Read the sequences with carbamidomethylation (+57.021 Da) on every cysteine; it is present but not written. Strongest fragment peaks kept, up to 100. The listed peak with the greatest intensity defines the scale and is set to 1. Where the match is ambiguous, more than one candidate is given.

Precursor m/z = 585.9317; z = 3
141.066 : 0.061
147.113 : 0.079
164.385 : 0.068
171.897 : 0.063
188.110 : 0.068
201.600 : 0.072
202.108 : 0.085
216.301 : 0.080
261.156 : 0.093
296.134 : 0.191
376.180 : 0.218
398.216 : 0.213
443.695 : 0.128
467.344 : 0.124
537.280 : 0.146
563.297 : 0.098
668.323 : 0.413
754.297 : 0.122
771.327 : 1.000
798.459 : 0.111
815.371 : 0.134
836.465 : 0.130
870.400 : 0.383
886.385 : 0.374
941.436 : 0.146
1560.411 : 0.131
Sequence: SAHLQMM[+15.9949]AVDEEHNK
P(correct): 0.75
Close rivals: SAHLQM[+15.9949]MAVDEEHNK (0.25)
Same sequence; the site is what is uncertain.
Organism: Helicobacter pylori
Precursor neutral mass: 1754.773 Da
Peak assignments for the first candidate: 147.11 (y1), 261.16 (y2), 398.22 (y3), 771.33 (y6), 870.40 (y7), 941.44 (y8), 296.13 (b3), 537.28 (b5), 668.32 (b6), 886.39 (b8), 443.70 (b8²⁺), 754.30 (y6-NH3), 141.07 (b2-H2O)

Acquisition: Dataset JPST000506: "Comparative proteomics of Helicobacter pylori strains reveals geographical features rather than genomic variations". The sample: organism: Helicobacter pylori. The proteins underwent trypsin digestion.